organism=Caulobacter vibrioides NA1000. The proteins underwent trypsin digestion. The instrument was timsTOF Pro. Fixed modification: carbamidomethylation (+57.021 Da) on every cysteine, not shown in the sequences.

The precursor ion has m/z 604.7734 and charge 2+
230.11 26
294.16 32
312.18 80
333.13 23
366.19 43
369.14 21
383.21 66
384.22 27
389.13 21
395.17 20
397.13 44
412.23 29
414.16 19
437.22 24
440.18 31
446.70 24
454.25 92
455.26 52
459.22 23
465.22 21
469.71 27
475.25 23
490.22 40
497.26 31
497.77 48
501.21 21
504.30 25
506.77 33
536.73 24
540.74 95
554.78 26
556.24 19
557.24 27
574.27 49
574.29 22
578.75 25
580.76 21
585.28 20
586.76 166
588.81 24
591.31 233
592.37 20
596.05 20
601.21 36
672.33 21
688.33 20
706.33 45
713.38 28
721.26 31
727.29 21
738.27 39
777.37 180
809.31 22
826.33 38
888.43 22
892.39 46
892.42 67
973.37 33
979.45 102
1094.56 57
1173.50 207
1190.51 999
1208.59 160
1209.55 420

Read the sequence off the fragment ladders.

For the precursor at m/z 604.7734 in charge state 2+, the neutral mass is 1207.532 Da.

The y series goes from the C-terminus, and its starting value is water plus a proton (19.018):
y2 312.18: +293.16 = a mass that would fit H + R
y3 383.21: +71.03 = A
y4 454.25: +71.04 = A
y5 591.31: +137.06 = H
y6 706.33: +115.02 = D
y7 777.37: +71.04 = A
y8 892.39: +115.02 = D
From the end of the y ladder to the whole peptide (MH+): 316.15 = a mass that would fit C(+57.02) + R

Take a proton (1.007) as the start and read the b series from the N-terminus:
b2 230.11: +229.10 = a mass that would fit Q + T
b? 826.33: +596.22 = a gap, not read here
Gap from the last b ion to MH+ - H2O: 364.20 = a gap, not read here

From b 230.11, y 892.39 and the neutral mass: 87.05 = S

These singly charged ions give only part of the sequence: <gap 229.10>SDADHAA<gap 293.16>.

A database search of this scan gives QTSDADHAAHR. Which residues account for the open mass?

229.10: QT, 229.106 by calculation
293.16: HR, 293.160 by calculation
Whole peptide: calculated 1207.533 Da, measured 1207.532.

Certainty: 99%
Annotated peaks: b2+ = 230.11, y2+ = 312.18, y3-NH3+ = 366.19, b7-H2O++ = 369.14, y3+ = 383.21, int(SDAD) = 389.13, b4-H2O+ = 414.16, y4-NH3+ = 437.22, b9-H2O++ = 440.18, y8++ = 446.70, y4+ = 454.25, y9++ = 490.22, y10++ = 540.74, y5-NH3+ = 574.29, y5+ = 591.31, b6-NH3+ = 601.21, y6-H2O+ = 688.33, y6+ = 706.33, b7-NH3+ = 738.27, y7+ = 777.37, b8-NH3+ = 809.31, b8+ = 826.33, y8+ = 892.39, y9+ = 979.45